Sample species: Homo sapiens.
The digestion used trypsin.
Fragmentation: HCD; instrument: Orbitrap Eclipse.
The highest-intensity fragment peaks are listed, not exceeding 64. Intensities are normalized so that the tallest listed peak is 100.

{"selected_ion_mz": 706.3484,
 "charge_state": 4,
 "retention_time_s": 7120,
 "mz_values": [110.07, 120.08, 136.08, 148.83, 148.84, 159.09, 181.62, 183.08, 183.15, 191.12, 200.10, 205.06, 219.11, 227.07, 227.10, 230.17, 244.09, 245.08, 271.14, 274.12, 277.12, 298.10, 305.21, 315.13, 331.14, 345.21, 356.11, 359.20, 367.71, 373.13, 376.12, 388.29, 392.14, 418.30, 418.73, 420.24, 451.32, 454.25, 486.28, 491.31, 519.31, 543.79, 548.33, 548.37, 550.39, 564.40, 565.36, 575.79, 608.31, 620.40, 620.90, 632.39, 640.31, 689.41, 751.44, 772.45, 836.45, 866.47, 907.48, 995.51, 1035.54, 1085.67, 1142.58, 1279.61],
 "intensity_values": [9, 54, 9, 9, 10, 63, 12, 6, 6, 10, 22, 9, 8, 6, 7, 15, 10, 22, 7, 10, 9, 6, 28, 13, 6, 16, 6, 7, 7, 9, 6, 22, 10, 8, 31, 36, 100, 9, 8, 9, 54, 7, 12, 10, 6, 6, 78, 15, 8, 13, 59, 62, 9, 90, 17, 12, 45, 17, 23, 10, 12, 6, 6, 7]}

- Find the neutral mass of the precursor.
  (m/z − 1.00728) × 4 = 2821.364 Da.

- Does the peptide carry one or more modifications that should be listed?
  Yes. Present: a TMTpro tag on the N-terminus, oxidation on M5 and a TMTpro tag on K19.

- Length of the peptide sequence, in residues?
  Number of residues: 19.

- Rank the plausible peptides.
  (tmtpro)-DVLGM(ox)AQDEMAQAFEDWNK(tmtpro)
Confidence in the match: 0.99

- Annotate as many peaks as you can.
  451.32 (y1) | 565.36 (y2) | 751.44 (y3) | 866.47 (y4) | 995.51 (y5) | 1142.58 (y6) | 420.24 (b1) | 519.31 (b2) | 632.39 (b3) | 689.41 (b4) | 836.45 (b5) | 907.48 (b6) | 1035.54 (b7) | 1279.61 (b9) | 548.33 (y2-NH3) | 367.71 (y3-NH3++) | 772.45 (b5-CH4SO) | 491.31 (a2) | 191.12 (int AF-CO) | 200.10 (int AQ) | 205.06 (int GM(ox)) | 219.11 (int AF) | 227.07 (int DE-H2O) | 244.09 (int QD) | 245.08 (int DE) | 271.14 (int AQA) | 277.12 (int FE) | 315.13 (int AQD) | 331.14 (int MAQ) | 373.13 (int QDE) | 376.12 (int DEM) | 392.14 (int FED) | 120.08 (immonium F) | 159.09 (immonium W) | 305.21 (tag ion)